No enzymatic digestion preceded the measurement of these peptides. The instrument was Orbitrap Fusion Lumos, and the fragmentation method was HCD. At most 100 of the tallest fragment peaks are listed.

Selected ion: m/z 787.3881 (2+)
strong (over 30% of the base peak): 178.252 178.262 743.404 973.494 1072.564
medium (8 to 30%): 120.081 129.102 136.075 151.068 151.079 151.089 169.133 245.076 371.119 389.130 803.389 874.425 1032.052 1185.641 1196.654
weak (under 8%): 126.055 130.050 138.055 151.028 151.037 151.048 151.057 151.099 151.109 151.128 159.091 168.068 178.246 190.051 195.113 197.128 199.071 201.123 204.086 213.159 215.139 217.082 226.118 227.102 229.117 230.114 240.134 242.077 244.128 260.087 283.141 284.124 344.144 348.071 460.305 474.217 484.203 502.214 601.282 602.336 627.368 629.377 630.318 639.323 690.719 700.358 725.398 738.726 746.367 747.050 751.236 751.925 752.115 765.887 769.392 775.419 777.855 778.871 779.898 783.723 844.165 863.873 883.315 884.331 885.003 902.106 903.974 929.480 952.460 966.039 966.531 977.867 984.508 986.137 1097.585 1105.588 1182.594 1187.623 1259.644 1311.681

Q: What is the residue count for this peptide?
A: The peptide has 15 residues.

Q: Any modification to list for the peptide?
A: No, nothing to report.

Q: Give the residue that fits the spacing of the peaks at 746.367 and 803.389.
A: Observed difference: 57.022. Matching residue: glycine (G). Residue mass: 57.021.

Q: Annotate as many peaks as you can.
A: {"y9": 973.494, "y10": 1072.564, "y8": 874.425, "y7": 803.389, "b4-H2O": 371.119, "b4": 389.130, "y2-H2O": 245.076, "y11": 1185.641, "b12": 1196.654, "b5": 502.214, "b3": 260.087, "b6": 601.282, "b5-H2O": 484.203, "b13": 1311.681, "b11": 1097.585, "b10": 984.508, "a5": 474.217, "precursor-NH3²⁺": 778.871, "b3-H2O": 242.077, "y6": 746.367, "internal VDE": 344.144}

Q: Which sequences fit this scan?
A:
#1 DGSEIVVAGRLVDED | almost certain, 99%

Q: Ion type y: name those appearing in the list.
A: y6, y7, y8, y9, y10 and y11.

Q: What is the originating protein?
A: Inter-alpha-trypsin inhibitor heavy chain H3 (ITIH3, Q06033), residues 497 to 511.